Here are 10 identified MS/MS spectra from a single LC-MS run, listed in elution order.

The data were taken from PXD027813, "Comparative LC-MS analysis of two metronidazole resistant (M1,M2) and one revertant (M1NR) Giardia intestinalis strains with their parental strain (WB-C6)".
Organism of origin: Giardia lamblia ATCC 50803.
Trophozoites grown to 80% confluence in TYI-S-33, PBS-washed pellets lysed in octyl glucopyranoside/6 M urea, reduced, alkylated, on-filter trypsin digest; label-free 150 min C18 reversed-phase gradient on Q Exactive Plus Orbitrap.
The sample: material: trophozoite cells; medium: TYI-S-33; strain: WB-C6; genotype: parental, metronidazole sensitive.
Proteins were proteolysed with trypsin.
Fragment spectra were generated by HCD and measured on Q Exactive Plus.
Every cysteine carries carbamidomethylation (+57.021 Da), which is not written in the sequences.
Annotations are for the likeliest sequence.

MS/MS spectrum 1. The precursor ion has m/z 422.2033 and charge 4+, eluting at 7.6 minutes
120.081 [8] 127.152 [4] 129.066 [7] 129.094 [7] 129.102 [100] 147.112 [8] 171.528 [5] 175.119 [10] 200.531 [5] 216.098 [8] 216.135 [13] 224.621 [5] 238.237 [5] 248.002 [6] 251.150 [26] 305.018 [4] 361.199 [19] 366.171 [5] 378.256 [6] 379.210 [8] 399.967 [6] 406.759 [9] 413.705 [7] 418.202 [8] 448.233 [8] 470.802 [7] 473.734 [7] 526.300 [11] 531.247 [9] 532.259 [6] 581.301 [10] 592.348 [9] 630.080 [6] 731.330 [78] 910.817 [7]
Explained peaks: {"175.119": "y1", "216.098": "QS internal", "216.135": "SK internal", "224.621": "b4-H2O(2+)", "251.150": "b2", "361.199": "b3-H2O", "366.171": "y6(2+)", "379.210": "b3", "418.202": "y3", "448.233": "b4-H2O", "473.734": "y8(2+)", "531.247": "y9(2+)", "731.330": "y6"}
Candidate: HLQSSADSKPSEQDR selected as M+1 (99%)
PTMs: none
Calculated mass: 1683.7812 Da
Matched intensity: 46%
Bonds covered: 7 of 14

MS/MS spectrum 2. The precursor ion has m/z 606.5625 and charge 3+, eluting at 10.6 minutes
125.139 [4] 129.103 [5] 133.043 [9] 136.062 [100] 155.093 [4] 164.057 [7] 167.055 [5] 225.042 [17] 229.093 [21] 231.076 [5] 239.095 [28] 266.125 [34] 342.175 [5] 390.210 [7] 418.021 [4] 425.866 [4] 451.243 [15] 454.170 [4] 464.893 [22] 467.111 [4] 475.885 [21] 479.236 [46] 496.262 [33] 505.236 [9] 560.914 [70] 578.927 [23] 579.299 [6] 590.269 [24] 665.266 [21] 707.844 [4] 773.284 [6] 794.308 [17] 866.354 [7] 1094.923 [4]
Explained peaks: {"133.043": "immonium C(cam)", "390.210": "y3", "505.236": "y4", "665.266": "y5", "773.284": "b7-H2O", "794.308": "y6"}
Candidate: KCNDDGTCAECDNTR selected as M+2 (90%)
PTMs: only the fixed ones
Calculated mass: 1814.6618 Da
Matched intensity: 12%
Bonds covered: 4 of 14

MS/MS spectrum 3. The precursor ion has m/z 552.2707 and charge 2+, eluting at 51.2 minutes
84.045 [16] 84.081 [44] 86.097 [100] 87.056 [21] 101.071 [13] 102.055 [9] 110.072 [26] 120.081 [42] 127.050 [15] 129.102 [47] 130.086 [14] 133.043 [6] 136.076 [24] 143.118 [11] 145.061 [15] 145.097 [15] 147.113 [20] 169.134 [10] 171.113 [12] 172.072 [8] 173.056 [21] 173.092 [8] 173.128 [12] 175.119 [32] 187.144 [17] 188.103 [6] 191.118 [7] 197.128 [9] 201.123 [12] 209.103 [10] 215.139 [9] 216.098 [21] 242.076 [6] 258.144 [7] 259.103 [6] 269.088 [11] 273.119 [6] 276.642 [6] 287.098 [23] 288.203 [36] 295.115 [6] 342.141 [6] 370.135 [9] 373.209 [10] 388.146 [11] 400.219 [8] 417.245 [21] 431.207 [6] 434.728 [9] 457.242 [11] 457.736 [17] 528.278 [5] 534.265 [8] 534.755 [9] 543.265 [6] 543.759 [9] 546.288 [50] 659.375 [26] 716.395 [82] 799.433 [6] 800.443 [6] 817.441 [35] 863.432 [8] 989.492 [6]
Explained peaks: {"84.045": "immonium E-H2O", "86.097": "immonium L/I", "87.056": "immonium N", "102.055": "immonium E", "143.118": "GL-CO internal", "145.061": "a2", "171.113": "GL internal", "172.072": "GN internal", "173.056": "b2", "175.119": "y1", "188.103": "NT-CO internal", "216.098": "NT internal", "259.103": "a3", "269.088": "b3-H2O", "273.119": "GNT internal", "287.098": "b3", "288.203": "y2", "370.135": "b4-H2O", "388.146": "b4", "400.219": "y3-NH3", "417.245": "y3", "457.242": "y8-H2O(2+)", "457.736": "y8-NH3(2+)", "528.278": "y4-H2O", "543.265": "parent-H2O(2+)", "543.759": "parent-NH3(2+)", "546.288": "y4", "659.375": "y5", "716.395": "y6", "799.433": "y7-H2O", "800.443": "y7-H2O+i", "817.441": "y7"}
Candidate: N(+0.98)GNTGLEELR (90%); else NGN(+0.98)TGLEELR (5%)
The fragments leave the site open.
PTMs: deamidation on N1
Calculated mass: 1102.5255 Da
Matched intensity: 60%
Bonds covered: 8 of 9

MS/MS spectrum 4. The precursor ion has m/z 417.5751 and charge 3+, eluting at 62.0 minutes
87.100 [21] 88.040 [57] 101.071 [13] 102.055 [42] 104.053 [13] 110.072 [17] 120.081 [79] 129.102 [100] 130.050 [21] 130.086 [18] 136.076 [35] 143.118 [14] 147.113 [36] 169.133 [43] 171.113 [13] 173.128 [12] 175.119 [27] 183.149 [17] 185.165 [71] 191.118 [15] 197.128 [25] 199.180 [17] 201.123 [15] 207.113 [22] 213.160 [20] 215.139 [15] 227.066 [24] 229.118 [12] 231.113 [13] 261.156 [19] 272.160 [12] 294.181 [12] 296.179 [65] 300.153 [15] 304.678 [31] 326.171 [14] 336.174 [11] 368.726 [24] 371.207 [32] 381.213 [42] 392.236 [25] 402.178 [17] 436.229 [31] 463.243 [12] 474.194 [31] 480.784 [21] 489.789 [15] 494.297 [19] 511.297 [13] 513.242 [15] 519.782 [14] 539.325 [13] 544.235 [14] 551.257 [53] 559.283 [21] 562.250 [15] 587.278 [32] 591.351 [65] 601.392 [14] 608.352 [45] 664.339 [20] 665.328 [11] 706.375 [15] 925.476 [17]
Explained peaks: {"88.040": "immonium D", "102.055": "immonium E", "110.072": "immonium H", "129.102": "y1-H2O", "130.086": "y1-NH3", "147.113": "y1", "185.165": "a2", "213.160": "b2", "261.156": "y2", "463.243": "y8(2+)", "494.297": "b5-H2O", "513.242": "y4", "519.782": "y9(2+)", "925.476": "y8"}
Candidate: IVLGELLHDNK (85%)
PTMs: none
Calculated mass: 1249.7030 Da
Matched intensity: 28%
Bonds covered: 5 of 10
Cleavage: one end was not made by the enzyme

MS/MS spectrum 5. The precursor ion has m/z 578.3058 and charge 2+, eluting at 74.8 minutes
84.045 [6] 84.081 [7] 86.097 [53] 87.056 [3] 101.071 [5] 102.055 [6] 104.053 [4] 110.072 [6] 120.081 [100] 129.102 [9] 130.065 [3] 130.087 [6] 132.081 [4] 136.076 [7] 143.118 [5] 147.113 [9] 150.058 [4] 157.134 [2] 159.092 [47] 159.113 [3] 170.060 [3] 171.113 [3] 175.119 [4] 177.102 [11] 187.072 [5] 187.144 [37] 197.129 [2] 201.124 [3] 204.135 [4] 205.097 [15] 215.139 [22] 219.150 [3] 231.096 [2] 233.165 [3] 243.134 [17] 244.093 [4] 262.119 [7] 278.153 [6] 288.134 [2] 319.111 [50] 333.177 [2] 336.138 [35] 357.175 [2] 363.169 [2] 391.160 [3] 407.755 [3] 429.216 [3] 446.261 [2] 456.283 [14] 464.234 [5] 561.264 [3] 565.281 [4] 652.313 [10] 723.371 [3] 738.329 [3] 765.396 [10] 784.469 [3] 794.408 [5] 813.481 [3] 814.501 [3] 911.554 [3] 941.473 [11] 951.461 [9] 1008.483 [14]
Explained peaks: {"84.045": "immonium E-H2O", "84.081": "immonium K-NH3", "86.097": "immonium L/I", "87.056": "immonium N", "102.055": "immonium E", "120.081": "immonium F", "129.102": "y1-H2O", "130.087": "y1-NH3", "136.076": "immonium Y", "147.113": "y1", "187.072": "EG internal", "187.144": "a2", "197.129": "b2-H2O", "204.135": "y2", "215.139": "b2", "243.134": "LE internal", "333.177": "y3", "446.261": "y4", "723.371": "y6", "794.408": "y7", "941.473": "y8"}
Candidate: TLFANYLEGK (90%)
PTMs: none
Calculated mass: 1154.5972 Da
Matched intensity: 49%
Bonds covered: 7 of 9
Cleavage: one end was not made by the enzyme

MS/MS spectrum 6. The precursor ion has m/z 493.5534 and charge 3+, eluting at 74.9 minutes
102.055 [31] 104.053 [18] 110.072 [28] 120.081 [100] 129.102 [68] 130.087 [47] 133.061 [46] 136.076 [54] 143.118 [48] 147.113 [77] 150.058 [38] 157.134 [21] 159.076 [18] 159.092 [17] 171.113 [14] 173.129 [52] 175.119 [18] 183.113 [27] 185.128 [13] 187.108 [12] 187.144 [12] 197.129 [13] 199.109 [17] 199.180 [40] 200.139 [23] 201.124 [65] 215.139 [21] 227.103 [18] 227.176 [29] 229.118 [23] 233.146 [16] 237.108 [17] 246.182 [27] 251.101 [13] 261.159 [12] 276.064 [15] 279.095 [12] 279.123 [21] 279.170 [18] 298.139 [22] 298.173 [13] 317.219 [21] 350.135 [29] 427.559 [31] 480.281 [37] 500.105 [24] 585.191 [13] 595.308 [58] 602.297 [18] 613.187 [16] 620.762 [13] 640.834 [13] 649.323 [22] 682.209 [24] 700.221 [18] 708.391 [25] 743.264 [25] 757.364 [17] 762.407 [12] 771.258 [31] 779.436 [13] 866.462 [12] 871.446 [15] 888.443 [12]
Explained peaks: {"129.102": "y1-H2O", "130.087": "y1-NH3", "136.076": "immonium Y", "147.113": "y1", "246.182": "y2", "276.064": "b2", "317.219": "y3", "350.135": "DYA internal", "480.281": "y4", "500.105": "b4", "585.191": "a5", "595.308": "y5", "602.297": "y11(2+)", "613.187": "b5", "682.209": "b6-H2O", "700.221": "b6", "708.391": "y6", "743.264": "a7", "762.407": "y7-NH3", "771.258": "b7", "779.436": "y7", "866.462": "y8"}
Candidate: DCDSLSALDYAVK, carrying a sodium ion in place of a proton (+21.982 Da) at an undetermined site (90%)

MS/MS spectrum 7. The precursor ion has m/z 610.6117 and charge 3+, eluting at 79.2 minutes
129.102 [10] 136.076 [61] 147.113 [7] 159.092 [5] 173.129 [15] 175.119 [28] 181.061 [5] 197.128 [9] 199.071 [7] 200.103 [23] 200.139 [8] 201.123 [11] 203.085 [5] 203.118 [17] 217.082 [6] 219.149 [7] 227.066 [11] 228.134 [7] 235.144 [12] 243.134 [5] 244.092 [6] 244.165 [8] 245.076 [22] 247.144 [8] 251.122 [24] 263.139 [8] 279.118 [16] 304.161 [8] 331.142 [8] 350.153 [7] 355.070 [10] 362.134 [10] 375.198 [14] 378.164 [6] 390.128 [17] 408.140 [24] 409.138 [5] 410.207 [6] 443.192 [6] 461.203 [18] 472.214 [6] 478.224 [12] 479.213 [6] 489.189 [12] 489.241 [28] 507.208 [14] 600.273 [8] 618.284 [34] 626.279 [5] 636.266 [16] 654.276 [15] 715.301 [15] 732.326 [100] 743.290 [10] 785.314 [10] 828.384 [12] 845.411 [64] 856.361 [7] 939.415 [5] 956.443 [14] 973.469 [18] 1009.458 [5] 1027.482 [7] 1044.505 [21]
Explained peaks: {"136.076": "immonium Y", "175.119": "y1", "200.103": "AQ internal", "200.139": "LN-CO internal", "203.085": "MA internal", "217.082": "a2", "219.149": "VF-CO internal", "227.066": "b2-H2O", "228.134": "LN internal", "235.144": "YV-CO internal", "244.092": "NE internal", "245.076": "b2", "247.144": "VF internal", "251.122": "FM-CO internal", "263.139": "YV internal", "279.118": "FM internal", "304.161": "y2", "331.142": "MAQ internal", "350.153": "FMA internal", "375.198": "y3", "378.164": "DYV internal", "390.128": "b3-H2O", "408.140": "b3", "410.207": "YVF internal", "472.214": "y4-NH3", "479.213": "a4", "489.241": "y4", "507.208": "b4", "600.273": "y5-H2O", "618.284": "y5", "626.279": "a5", "636.266": "b5-H2O", "654.276": "b5", "715.301": "y6-NH3", "732.326": "y6", "785.314": "b6", "828.384": "y7-NH3", "845.411": "y7", "856.361": "b7", "956.443": "y8-NH3", "973.469": "y8", "1027.482": "y9-NH3", "1044.505": "y9"}
Candidate: EDYVFMAQLNENAER selected as M+1 (99%)
PTMs: none
Calculated mass: 1827.8098 Da
Matched intensity: 79%
Bonds covered: 13 of 14

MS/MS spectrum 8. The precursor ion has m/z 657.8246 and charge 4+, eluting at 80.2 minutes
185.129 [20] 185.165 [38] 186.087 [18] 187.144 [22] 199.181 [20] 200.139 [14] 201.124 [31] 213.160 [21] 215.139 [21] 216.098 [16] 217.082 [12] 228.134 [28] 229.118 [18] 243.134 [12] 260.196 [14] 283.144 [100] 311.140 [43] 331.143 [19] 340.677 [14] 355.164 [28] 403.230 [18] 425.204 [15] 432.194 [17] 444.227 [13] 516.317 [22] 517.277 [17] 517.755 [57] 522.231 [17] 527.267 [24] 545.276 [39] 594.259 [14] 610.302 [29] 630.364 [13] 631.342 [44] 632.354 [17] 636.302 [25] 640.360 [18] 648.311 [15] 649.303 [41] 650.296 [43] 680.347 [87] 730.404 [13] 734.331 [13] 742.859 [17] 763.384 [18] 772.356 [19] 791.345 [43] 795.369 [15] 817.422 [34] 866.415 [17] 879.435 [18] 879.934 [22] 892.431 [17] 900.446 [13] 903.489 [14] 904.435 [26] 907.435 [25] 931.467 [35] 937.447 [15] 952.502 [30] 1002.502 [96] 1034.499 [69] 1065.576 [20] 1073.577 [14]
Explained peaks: {"216.098": "GAS internal", "228.134": "GAV internal", "283.144": "y5-H2O(2+)", "331.143": "AMGA internal", "340.677": "y6(2+)", "355.164": "PAAD internal", "517.755": "y10(2+)", "610.302": "b5", "680.347": "y6", "795.369": "y7", "866.415": "y8", "879.435": "a8", "907.435": "b8", "937.447": "y9", "1034.499": "y10"}
Candidate: MDLHLPEAMGASGAVLPAADPAEAHR selected as M+1 (90%)
PTMs: none
Calculated mass: 2626.2632 Da
Matched intensity: 32%
Bonds covered: 7 of 25

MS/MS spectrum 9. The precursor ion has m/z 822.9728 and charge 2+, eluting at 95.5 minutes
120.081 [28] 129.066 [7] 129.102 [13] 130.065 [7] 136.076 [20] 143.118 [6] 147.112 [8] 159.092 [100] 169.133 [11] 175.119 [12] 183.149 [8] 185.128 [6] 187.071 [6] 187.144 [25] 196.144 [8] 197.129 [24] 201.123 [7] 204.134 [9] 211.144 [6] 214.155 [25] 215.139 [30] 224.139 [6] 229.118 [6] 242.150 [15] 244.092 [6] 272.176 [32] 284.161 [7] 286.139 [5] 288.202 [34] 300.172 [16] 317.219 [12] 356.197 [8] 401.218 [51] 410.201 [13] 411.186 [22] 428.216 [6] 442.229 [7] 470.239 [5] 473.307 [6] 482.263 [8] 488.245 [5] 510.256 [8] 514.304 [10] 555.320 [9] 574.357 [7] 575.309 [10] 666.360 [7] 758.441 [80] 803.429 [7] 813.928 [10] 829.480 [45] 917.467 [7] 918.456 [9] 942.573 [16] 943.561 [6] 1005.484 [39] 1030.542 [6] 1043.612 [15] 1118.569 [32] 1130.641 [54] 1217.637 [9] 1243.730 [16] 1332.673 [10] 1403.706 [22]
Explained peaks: {"129.102": "y1-H2O", "147.112": "y1", "159.092": "immonium W", "185.128": "LA internal", "187.144": "a2", "197.129": "b2-H2O", "201.123": "IS internal", "204.134": "y2", "215.139": "b2", "272.176": "LW-CO internal", "286.139": "PST internal", "300.172": "LW internal", "317.219": "y3", "401.218": "b3", "442.229": "PSTGV internal", "473.307": "y5", "514.304": "b4", "574.357": "y6", "758.441": "y8", "829.480": "y9", "1043.612": "y11", "1130.641": "y12", "1243.730": "y13"}
Candidate: TLWISTLAPSTGVLGK selected as M+1 (99%)
PTMs: none
Calculated mass: 1642.9294 Da
Matched intensity: 54%
Bonds covered: 11 of 15

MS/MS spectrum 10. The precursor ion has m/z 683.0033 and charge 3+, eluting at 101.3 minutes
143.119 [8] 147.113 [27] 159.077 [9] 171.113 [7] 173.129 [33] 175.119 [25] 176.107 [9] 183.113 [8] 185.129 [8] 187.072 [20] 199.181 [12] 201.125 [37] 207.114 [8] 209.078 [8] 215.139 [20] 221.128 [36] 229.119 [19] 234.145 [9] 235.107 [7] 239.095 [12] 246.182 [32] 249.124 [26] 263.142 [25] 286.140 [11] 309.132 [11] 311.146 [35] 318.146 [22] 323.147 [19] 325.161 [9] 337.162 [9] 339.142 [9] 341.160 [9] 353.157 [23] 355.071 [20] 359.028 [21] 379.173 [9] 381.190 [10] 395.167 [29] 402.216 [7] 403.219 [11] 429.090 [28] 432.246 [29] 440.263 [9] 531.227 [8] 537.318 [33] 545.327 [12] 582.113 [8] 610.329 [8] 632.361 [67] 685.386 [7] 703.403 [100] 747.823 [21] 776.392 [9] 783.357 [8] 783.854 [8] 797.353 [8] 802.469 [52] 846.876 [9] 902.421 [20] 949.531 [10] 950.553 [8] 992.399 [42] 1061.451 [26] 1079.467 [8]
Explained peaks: {"147.113": "y1", "221.128": "a2", "246.182": "y2", "249.124": "b2", "286.140": "GEV internal", "318.146": "b3-H2O", "403.219": "TSLT internal", "432.246": "y4", "545.327": "y5", "632.361": "y6", "685.386": "y7-H2O", "703.403": "y7", "802.469": "y8", "949.531": "y9", "1079.467": "b10-H2O"}
Candidate: FTSLTDDETSFVASLGEVK selected as M+1 (99%)
PTMs: none
Calculated mass: 2044.9841 Da
Matched intensity: 37%
Bonds covered: 9 of 18